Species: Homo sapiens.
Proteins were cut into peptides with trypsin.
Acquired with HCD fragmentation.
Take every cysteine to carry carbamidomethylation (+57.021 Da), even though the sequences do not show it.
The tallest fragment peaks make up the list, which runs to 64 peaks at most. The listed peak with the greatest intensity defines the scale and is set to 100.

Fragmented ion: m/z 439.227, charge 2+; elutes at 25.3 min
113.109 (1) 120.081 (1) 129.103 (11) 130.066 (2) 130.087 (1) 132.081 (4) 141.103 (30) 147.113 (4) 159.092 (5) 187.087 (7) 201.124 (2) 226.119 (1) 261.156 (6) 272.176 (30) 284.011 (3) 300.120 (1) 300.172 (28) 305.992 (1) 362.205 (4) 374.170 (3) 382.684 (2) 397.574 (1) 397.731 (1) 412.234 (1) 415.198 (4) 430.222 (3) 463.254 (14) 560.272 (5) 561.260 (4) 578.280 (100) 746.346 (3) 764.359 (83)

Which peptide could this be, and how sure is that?
IWDTTNK
Assignment confidence: 99%

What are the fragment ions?
147.113 (y1); 261.156 (y2); 362.205 (y3); 463.254 (y4); 578.280 (y5); 764.359 (y6); 382.684 (y6²⁺); 300.172 (b2); 415.198 (b3); 129.103 (y1-H2O); 130.087 (y1-NH3); 560.272 (y5-H2O); 746.346 (y6-H2O); 374.170 (y6-NH3²⁺); 272.176 (a2); 430.222 (precursor-H2O²⁺); 159.092 (immonium W)

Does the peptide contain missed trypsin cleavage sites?
Count: 0.